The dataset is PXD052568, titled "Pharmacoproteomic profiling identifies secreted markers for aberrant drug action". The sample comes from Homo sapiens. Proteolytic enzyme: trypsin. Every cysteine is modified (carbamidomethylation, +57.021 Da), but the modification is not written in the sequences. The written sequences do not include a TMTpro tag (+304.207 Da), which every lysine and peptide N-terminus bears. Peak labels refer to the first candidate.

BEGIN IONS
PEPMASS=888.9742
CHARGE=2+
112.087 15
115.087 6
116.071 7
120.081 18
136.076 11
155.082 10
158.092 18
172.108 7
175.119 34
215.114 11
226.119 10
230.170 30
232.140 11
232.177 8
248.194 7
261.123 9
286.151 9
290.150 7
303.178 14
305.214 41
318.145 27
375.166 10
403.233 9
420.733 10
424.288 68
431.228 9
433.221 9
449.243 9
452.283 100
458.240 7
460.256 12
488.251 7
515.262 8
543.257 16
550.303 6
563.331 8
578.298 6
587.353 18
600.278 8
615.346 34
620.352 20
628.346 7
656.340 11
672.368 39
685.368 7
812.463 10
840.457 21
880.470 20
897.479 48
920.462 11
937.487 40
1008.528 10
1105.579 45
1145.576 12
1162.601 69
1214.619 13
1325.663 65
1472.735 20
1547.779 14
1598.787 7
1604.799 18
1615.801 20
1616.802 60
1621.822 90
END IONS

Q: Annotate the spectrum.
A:
immonium R-NH3 112.09
immonium F 120.08
immonium Y 136.08
int GP 155.08
y1-NH3 158.09
y1 175.12
y2-NH3 215.11
int GPA 226.12
y2 232.14
int PY 261.12
y3-NH3 286.15
y3 303.18
cleaved tag 305.21
int YGP 318.15
int GPYG 375.17
a1 424.29
int PYGI 431.23
y4-NH3 433.22
b1 452.28
int PAGPYG 543.26
y5 563.33
int PYGIF 578.30
a2 587.35
b2 615.35
y6 620.35
b3 672.37
a5 812.46
b5 840.46
y8 880.47
b6 897.48
y9-NH3 920.46
y9 937.49
y10 1008.53
y11 1105.58
y12-NH3 1145.58
y12 1162.60
b9 1214.62
y13 1325.66

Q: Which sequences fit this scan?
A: FYGPAGPYGIFAGR
Estimated confidence: very strong, 99%